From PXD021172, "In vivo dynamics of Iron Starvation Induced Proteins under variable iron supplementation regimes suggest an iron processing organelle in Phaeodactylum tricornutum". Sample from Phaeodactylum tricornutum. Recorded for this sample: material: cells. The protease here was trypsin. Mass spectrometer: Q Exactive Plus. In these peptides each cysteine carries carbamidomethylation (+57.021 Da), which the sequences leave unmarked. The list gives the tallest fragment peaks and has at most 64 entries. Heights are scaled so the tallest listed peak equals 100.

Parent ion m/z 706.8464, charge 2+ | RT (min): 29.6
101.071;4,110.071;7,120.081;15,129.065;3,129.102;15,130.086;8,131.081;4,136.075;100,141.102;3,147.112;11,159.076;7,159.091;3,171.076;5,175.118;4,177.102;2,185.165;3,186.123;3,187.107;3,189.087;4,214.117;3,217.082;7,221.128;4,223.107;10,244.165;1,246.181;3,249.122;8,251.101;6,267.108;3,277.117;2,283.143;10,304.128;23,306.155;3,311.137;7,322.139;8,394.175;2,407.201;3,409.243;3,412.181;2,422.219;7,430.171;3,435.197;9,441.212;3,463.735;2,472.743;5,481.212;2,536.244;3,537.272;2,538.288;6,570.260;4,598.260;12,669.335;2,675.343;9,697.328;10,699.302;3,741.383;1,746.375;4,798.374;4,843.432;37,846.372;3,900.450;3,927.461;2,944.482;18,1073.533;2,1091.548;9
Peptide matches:
1) ASYFTPAHEYVK (99%)
Molecular formula: C67H93N15O19; Monoisotopic mass: 1411.6772 Da; Intensity explained: 82%; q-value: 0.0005; Species: Phaeodactylum tricornutum; Order not shown by the fragments: A1-S2
What each peak is:
- imm H, 110.07
- imm F, 120.08
- y1-H2O, 129.10
- y1-NH3, 130.09
- a2, 131.08
- imm Y, 136.08
- y1, 147.11
- b2, 159.08
- int FT-CO, 221.13
- int SY-CO, 223.11
- y2, 246.18
- int FT, 249.12
- int SY, 251.10
- int HE, 267.11
- int YF-CO, 283.14
- b3-H2O, 304.13
- int PAH, 306.16
- int YF, 311.14
- b3, 322.14
- int TPAH, 407.20
- y3, 409.24
- y7²⁺, 422.22
- int HEY, 430.17
- int PAHE, 435.20
- y8-H2O²⁺, 463.74
- y8²⁺, 472.74
- y9-H2O²⁺, 537.27
- y4, 538.29
- int PAHEY, 598.26
- y5, 675.34
- int PAHEYV, 697.33
- y6, 746.38
- y7, 843.43
- y8-NH3, 927.46
- y8, 944.48
- y9-H2O, 1073.53
- y9, 1091.55